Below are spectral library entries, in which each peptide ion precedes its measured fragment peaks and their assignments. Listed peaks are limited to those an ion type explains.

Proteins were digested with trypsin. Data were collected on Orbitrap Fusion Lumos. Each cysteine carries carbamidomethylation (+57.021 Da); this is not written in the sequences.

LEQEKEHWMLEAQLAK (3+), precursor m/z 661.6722
215.139 / 100 (a2); 772.457 / 81 (y7)
903.491 / 72 (y8); 1723.846 / 70 (y14-NH3)
159.091 / 68 (W immonium); 129.102 / 54 (y1-H2O)
243.133 / 53 (b2); 147.112 / 51 (y1)
1089.572 / 43 (y9); 659.373 / 43 (y6)
894.430 / 38 (b7); 530.327 / 38 (y5)
218.150 / 37 (y2); 1851.894 / 36 (y15-H2O)
1869.911 / 35 (y15); 110.071 / 26 (H immonium)
1483.764 / 24 (y12); 866.436 / 24 (a7)
130.086 / 21 (y1-NH3); 240.098 / 21 (internal-EQ-H2O)
101.071 / 20 (Q immonium); 331.233 / 18 (y3)
1226.630 / 14 (y10); 806.898 / 14 (y13++)
540.761 / 13 (b8++); 606.276 / 13 (b9++)
102.055 / 11 (E immonium); 861.937 / 11 (y14-H2O++)
500.235 / 10 (b4); 200.102 / 10 (internal-AQ)
870.949 / 10 (y14++); 597.767 / 10 (b9-NH3++)
757.383 / 9 (b6); 727.338 / 9 (b11++)
313.187 / 8 (internal-AQL); 200.140 / 8 (y2-H2O)
258.108 / 7 (internal-EQ)
Confidence in the match: 0.99

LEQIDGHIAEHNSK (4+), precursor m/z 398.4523
110.071 / 100 (H immonium); 685.325 / 92 (y6)
310.114 / 60 (internal-DGH); 215.139 / 59 (a2)
1107.517 / 54 (y10); 129.102 / 45 (y1-H2O)
798.409 / 44 (y7); 485.246 / 37 (y4)
992.488 / 34 (y9); 147.113 / 34 (y1)
348.187 / 33 (y3); 935.467 / 30 (y8)
102.055 / 26 (E immonium); 614.288 / 25 (y5)
781.382 / 23 (y7-NH3); 234.144 / 23 (y2)
130.086 / 21 (y1-NH3); 243.133 / 20 (b2)
668.298 / 13 (y6-NH3); 1330.638 / 13 (y12-H2O)
338.145 / 11 (internal-AEH); 667.317 / 10 (y6-H2O)
545.750 / 10 (y10-NH3++); 101.071 / 10 (Q immonium)
610.805 / 9 (y11++); 331.502 / 8 (y9+++)
216.134 / 8 (y2-H2O); 343.166 / 7 (y6++)
331.161 / 7 (y3-NH3)
Confidence in the match: 0.99

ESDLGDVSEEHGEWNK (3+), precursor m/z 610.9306
1386.590 / 100 (y12); 1115.473 / 93 (y9)
1214.541 / 44 (y10); 770.357 / 37 (y6)
633.299 / 31 (y5); 899.399 / 24 (y7)
129.102 / 23 (y1-H2O); 314.098 / 21 (b3-H2O)
1028.442 / 21 (y8); 201.123 / 21 (internal-DL-CO)
1329.570 / 20 (y11); 261.155 / 17 (y2)
447.235 / 15 (y3); 1499.675 / 14 (y13)
189.087 / 13 (a2); 1098.448 / 13 (y9-NH3)
881.381 / 12 (y7-H2O); 199.071 / 12 (b2-H2O)
147.113 / 12 (y1); 286.139 / 12 (internal-DLG)
187.107 / 12 (internal-VS); 332.108 / 12 (b3)
1368.576 / 10 (y12-H2O); 102.055 / 9 (a1)
217.082 / 9 (b2); 1196.521 / 8 (y10-H2O)
1097.456 / 7 (y9-H2O); 1010.430 / 7 (y8-H2O)
130.086 / 7 (y1-NH3); 244.128 / 6 (y2-NH3)
272.124 / 6 (internal-GDV); 427.181 / 6 (b4-H2O)
401.166 / 5 (internal-DLGD); 229.118 / 5 (internal-DL)
110.071 / 5 (H immonium); 576.274 / 5 (y4)
359.155 / 4 (internal-GDVS); 159.092 / 4 (W immonium)
484.199 / 4 (b5-H2O); 807.851 / 3 (y14++)
324.128 / 3 (internal-EHG); 453.169 / 3 (internal-EEHG)
753.326 / 3 (y6-NH3); 483.180 / 3 (internal-SEEH)
215.102 / 3 (internal-DV); 346.124 / 3 (internal-SEE)
1311.552 / 2 (y11-H2O); 173.055 / 2 (internal-GD)
1481.663 / 2 (y13-H2O); 752.345 / 2 (y6-H2O)
617.242 / 2 (b6); 430.208 / 2 (y3-NH3)
510.212 / 2 (internal-HGEW); 203.066 / 2 (internal-SD)
171.112 / 2 (internal-LG)
Confidence in the match: 0.99

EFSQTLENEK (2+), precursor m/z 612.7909
733.371 / 100 (y6); 249.123 / 98 (a2)
948.461 / 83 (y8); 632.324 / 57 (y5)
519.240 / 50 (y4); 390.198 / 44 (y3)
844.403 / 36 (y7-NH3); 120.081 / 29 (F immonium)
259.107 / 26 (b2-H2O); 216.097 / 26 (internal-SQ)
501.227 / 23 (y4-H2O); 861.430 / 18 (y7)
346.138 / 18 (b3-H2O); 843.420 / 17 (y7-H2O)
277.118 / 17 (b2); 147.112 / 15 (y1)
345.153 / 13 (internal-FSQ-H2O); 715.355 / 12 (y6-H2O)
931.435 / 12 (y8-NH3); 373.175 / 11 (y3-NH3)
317.143 / 11 (internal-SQT); 129.102 / 11 (y1-H2O)
575.245 / 11 (b5-H2O); 258.144 / 11 (y2-H2O)
276.154 / 10 (y2); 198.087 / 9 (internal-SQ-H2O)
931.446 / 9 (y8-H2O isotope); 299.134 / 9 (internal-SQT-H2O)
244.093 / 8 (internal-EN); 930.448 / 7 (y8-H2O)
101.071 / 7 (Q immonium); 363.165 / 7 (internal-FSQ)
130.086 / 6 (y1-NH3); 465.728 / 6 (y8-H2O++)
102.055 / 6 (a1); 357.177 / 4 (internal-LEN)
215.139 / 4 (internal-TL); 226.081 / 4 (internal-EN-H2O)
615.299 / 3 (y5-NH3); 486.215 / 3 (internal-LENE)
187.144 / 3 (internal-TL-CO); 212.102 / 3 (internal-QT-H2O)
1095.524 / 3 (y9); 243.134 / 3 (internal-LE)
235.108 / 3 (internal-FS); 474.197 / 2 (b4-H2O)
230.113 / 2 (internal-QT); 430.228 / 2 (internal-SQTL)
207.113 / 2 (internal-FS-CO); 197.128 / 2 (internal-TL-H2O)
Confidence in the match: 0.99

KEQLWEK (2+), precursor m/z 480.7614
159.091 / 100 (W immonium); 129.102 / 59 (y1-H2O)
960.514 / 48 (precursor); 832.415 / 42 (y6)
147.113 / 36 (y1); 130.086 / 30 (y1-NH3)
462.233 / 20 (y3); 258.144 / 18 (b2)
814.406 / 17 (b6); 703.373 / 16 (y5)
101.071 / 14 (Q immonium); 686.352 / 13 (y5-NH3)
240.133 / 13 (b2-H2O); 685.364 / 11 (b5)
276.153 / 10 (y2); 102.055 / 10 (E immonium)
353.183 / 8 (internal-EQL-H2O); 369.177 / 8 (b3-NH3)
575.319 / 7 (y4); 371.191 / 7 (internal-EQL)
668.339 / 6 (b5-NH3); 499.288 / 5 (b4)
241.117 / 5 (b2-NH3); 428.230 / 4 (internal-QLW)
797.390 / 3 (b6-NH3); 101.107 / 3 (a1)
Confidence in the match: 0.99

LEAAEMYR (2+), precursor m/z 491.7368
740.338 / 100 (y6); 215.139 / 42 (a2)
869.380 / 32 (y7); 243.133 / 26 (b2)
669.301 / 23 (y5); 469.222 / 14 (y3)
598.264 / 13 (y4); 175.119 / 7 (y1)
851.368 / 6 (y7-H2O); 321.156 / 6 (y2-NH3)
314.171 / 5 (b3); 102.055 / 5 (E immonium)
272.124 / 4 (internal-EAA); 338.181 / 4 (y2)
201.087 / 3 (internal-EA); 452.193 / 3 (y3-NH3)
143.082 / 2 (internal-AA); 115.086 / 2 (internal-AA-CO)
723.318 / 2 (y6-NH3); 158.092 / 2 (y1-NH3)
136.075 / 2 (Y immonium); 580.255 / 1 (y4-H2O)
403.163 / 1 (internal-AAEM); 173.092 / 1 (internal-EA-CO)
722.333 / 1 (y6-H2O)
Confidence in the match: 0.99